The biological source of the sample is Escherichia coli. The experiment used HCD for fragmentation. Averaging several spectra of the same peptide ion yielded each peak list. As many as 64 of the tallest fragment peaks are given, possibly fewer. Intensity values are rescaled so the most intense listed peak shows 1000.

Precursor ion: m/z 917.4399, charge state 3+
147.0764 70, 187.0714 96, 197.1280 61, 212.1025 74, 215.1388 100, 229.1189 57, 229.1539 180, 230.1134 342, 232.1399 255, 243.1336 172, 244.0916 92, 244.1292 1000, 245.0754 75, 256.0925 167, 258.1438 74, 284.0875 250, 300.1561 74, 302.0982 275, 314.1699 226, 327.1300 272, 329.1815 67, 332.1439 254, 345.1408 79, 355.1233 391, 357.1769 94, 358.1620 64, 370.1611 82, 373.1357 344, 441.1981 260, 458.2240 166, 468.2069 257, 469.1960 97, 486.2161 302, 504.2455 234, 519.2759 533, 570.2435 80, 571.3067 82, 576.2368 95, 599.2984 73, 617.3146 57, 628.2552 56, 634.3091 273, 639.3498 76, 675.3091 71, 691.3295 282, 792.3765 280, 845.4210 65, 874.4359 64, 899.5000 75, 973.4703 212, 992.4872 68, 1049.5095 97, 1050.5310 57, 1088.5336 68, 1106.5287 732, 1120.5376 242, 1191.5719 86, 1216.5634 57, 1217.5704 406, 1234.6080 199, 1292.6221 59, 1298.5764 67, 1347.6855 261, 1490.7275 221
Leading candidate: DM[+15.9949]PSLSLRGESAPTTAFGAAVVGGDN[+0.9840]GR (90%)
Molecular formula: C114H184N34O43S
Backbone bonds with an ion: 9 of 27
Source protein: Outer membrane protein assembly factor BamB (bamB, P77774)
Position in protein: 188-215
Taxon: Escherichia coli
Residues the ladder does not order: D1-G9, E10-A12, P13-T14, F17-A19, A20-V21, G23-N26, G27-R28
Assignments:
147.0764 70 (?), 187.0714 96 (?), 197.1280 61 (?), 212.1025 74 (?), 215.1388 100 (?), 229.1189 57 (?), 229.1539 180 (?), 230.1134 342 (?), 232.1399 255 (y2), 243.1336 172 (?), 244.0916 92 (?), 244.1292 1000 (?), 245.0754 75 (?), 256.0925 167 (?), 258.1438 74 (?), 284.0875 250 (?), 300.1561 74 (?), 302.0982 275 (?), 314.1699 226 (?), 327.1300 272 (?), 329.1815 67 (?), 332.1439 254 (?), 345.1408 79 (?), 355.1233 391 (?), 357.1769 94 (?), 358.1620 64 (?), 370.1611 82 (?), 373.1357 344 (?), 441.1981 260 (?), 458.2240 166 (?), 468.2069 257 (?), 469.1960 97 (?), 486.2161 302 (?), 504.2455 234 (?), 519.2759 533 (?), 570.2435 80 (?), 571.3067 82 (?), 576.2368 95 (y6), 599.2984 73 (?), 617.3146 57 (?), 628.2552 56 (?), 634.3091 273 (?), 639.3498 76 (?), 675.3091 71 (y7), 691.3295 282 (?), 792.3765 280 (?), 845.4210 65 (y9), 874.4359 64 (?), 899.5000 75 (?), 973.4703 212 (b9), 992.4872 68 (?), 1049.5095 97 (?), 1050.5310 57 (?), 1088.5336 68 (?), 1106.5287 732 (?), 1120.5376 242 (y12), 1191.5719 86 (y13), 1216.5634 57 (?), 1217.5704 406 (?), 1234.6080 199 (?), 1292.6221 59 (y14), 1298.5764 67 (?), 1347.6855 261 (?), 1490.7275 221 (y16)